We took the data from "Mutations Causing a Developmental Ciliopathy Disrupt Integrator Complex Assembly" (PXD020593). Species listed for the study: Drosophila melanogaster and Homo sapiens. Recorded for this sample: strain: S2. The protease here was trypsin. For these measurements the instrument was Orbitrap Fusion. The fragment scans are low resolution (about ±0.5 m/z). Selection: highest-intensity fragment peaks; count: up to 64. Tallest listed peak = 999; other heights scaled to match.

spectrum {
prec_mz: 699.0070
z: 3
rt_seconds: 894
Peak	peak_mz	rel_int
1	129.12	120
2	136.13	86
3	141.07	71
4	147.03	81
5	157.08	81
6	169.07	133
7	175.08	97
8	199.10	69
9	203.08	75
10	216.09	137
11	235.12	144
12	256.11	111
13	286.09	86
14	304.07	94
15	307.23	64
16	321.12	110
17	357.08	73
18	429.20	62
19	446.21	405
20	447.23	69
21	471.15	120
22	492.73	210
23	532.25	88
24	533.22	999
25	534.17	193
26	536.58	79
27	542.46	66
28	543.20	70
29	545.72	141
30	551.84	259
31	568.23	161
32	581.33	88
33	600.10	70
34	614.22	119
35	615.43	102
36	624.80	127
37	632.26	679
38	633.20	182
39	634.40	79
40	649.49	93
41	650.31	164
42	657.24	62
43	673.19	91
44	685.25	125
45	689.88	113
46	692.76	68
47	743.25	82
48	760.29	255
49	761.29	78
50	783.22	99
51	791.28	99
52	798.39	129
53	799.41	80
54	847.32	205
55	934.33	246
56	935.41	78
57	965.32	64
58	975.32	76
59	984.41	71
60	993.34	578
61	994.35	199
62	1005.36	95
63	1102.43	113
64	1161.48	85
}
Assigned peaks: 446.21 is y4+; 533.22 is y5+; 632.26 is y6+; 760.29 is y7+; 847.32 is y8+; 934.33 is y9+; 1005.36 is y10+; 1102.43 is y11+; 551.84 is y11++; 657.24 is y13++; 203.08 is b2+; 304.07 is b3+; 783.22 is b8+; 993.34 is b10+; 545.72 is b11++; 1161.48 is b12+; 581.33 is b12++; 624.80 is b13++; 157.08 is y1-H2O+; 429.20 is y4-NH3+; 614.22 is y6-H2O+; 743.25 is y7-NH3+; 286.09 is b3-H2O+; 357.08 is b4-H2O+; 975.32 is b10-H2O+; 536.58 is b11-H2O++; 175.08 is y1+ or y3++; 447.23 is y4+ M+1; 534.17 is y5+ M+1; 633.20 is y6+ M+1; 761.29 is y7+ M+1; 935.41 is y9+ M+1; 994.35 is b10+ M+1
Best match: SDTASPHSPLPASSQVSPSSR (99%)
Modified residues: none | Formula: C86H139N27O34 | Precursor mass error: +0.7 ppm | Intensity explained: 66% | Bonds covered: 11 of 20 | Protein: SD06626p (Chro, Q8T9D1) | Protein positions: 300-320 | Neutral mass: 2093.999 Da | Residues whose order the peaks leave open: S1-D2, A4-S8, P9-L10, P18-R21